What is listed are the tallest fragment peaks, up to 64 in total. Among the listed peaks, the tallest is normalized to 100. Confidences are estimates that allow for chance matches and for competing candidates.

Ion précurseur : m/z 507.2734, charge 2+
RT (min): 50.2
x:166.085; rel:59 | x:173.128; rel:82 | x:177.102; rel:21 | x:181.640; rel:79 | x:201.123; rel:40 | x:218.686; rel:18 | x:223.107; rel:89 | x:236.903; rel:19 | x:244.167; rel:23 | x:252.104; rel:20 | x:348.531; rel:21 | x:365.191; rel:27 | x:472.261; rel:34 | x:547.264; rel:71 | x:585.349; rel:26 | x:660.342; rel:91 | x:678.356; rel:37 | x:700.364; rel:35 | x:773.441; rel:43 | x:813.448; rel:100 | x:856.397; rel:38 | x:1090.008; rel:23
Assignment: EALNHLIGF (firm, 99%)
Chemical formula: C47H72N12O13; Monoisotopic mass: 1012.5342 Da; Precursor error: -1.9 ppm; Bond coverage: 5 of 8; Protein: Serine/threonine-protein kinase TOR1 (TOR1, P35169); Residues: 1662-1670
Assigned peaks:
x:166.085; rel:59; annotation:y1+ | x:173.128; rel:82; annotation:? | x:177.102; rel:21; annotation:? | x:181.640; rel:79; annotation:? | x:201.123; rel:40; annotation:? | x:218.686; rel:18; annotation:? | x:223.107; rel:89; annotation:y2+ | x:236.903; rel:19; annotation:? | x:244.167; rel:23; annotation:? | x:252.104; rel:20; annotation:? | x:348.531; rel:21; annotation:? | x:365.191; rel:27; annotation:internal LNH | x:472.261; rel:34; annotation:? | x:547.264; rel:71; annotation:b5-H2O+ | x:585.349; rel:26; annotation:? | x:660.342; rel:91; annotation:b6-H2O+ | x:678.356; rel:37; annotation:b6+ | x:700.364; rel:35; annotation:y6+ | x:773.441; rel:43; annotation:b7-H2O+ | x:813.448; rel:100; annotation:y7+ | x:856.397; rel:38; annotation:? | x:1090.008; rel:23; annotation:?

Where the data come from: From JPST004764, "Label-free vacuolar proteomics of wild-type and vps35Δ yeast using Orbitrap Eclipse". Species of origin: Saccharomyces cerevisiae. Enzyme used for proteolysis: trypsin. The instrument was Orbitrap Eclipse, and the fragmentation method was HCD.